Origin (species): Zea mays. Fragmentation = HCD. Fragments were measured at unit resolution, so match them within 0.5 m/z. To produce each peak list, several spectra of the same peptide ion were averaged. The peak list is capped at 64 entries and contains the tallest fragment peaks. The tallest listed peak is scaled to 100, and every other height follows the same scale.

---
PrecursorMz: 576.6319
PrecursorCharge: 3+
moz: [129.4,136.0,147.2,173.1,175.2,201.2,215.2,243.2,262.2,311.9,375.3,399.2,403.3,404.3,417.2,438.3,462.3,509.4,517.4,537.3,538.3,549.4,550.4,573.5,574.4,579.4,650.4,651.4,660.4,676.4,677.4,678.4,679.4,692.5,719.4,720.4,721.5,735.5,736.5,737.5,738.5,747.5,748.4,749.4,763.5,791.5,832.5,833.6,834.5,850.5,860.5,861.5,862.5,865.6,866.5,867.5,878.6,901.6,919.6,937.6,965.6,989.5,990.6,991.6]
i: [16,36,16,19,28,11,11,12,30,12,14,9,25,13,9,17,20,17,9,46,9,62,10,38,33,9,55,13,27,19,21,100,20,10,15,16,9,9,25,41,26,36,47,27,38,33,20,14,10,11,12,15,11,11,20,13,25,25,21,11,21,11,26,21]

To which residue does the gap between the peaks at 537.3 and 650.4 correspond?
A gap of 113.1 fits leucine or isoleucine (L/I), residue mass 113.1.

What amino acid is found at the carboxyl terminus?
The residue is lysine (K).

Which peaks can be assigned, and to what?
147.2 → y1+
262.2 → y2+
375.3 → y3+
438.3 → b4+
462.3 → y4+
537.3 → b5+
538.3 → b5+ iso1
549.4 → y5+
550.4 → y5+ iso1
650.4 → b6+
651.4 → b6+ iso1
660.4 → y6-H2O+
677.4 → b13++
678.4 → y6+
679.4 → y6+ iso1
735.5 → a7+
763.5 → b7+
791.5 → y7+
832.5 → b8-H2O+
850.5 → b8+
861.5 → y8-NH3+
878.6 → y8+
919.6 → b9-H2O+
937.6 → b9+
965.6 → y9+

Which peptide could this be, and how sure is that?
* ANDHVLLSSLESSIDK [secure, 99%]

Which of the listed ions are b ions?
b4, b5, b6, b7, b8, b9 and b13.